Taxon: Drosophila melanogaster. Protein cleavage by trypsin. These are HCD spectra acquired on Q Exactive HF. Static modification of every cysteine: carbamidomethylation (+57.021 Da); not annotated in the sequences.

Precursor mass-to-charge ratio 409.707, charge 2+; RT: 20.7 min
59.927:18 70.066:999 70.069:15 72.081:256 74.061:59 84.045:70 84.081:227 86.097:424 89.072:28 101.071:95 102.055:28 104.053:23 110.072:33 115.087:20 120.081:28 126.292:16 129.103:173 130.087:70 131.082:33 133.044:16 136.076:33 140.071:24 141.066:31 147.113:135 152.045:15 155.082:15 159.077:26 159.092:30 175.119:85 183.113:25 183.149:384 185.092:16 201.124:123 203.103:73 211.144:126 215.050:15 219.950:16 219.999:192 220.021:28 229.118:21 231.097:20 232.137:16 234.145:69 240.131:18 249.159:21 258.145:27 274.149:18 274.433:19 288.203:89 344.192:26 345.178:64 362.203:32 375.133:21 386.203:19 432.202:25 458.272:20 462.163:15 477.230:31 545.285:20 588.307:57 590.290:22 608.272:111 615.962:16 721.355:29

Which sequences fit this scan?
1. PLMDQSK (very strong)

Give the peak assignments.
y1 147.113, y2 234.145, y3 362.203, y4 477.230, y5 608.272, y6 721.355, b2 211.144, y1-18 129.103, y1-17 130.087, y3-18 344.192, y3-17 345.178, a2 183.149, MDQ internal 375.133, MDQS internal 462.163, immonium P 70.066, immonium Q-17 84.045, immonium K-17 84.081, immonium L/I 86.097, immonium Q 101.071, immonium M 104.053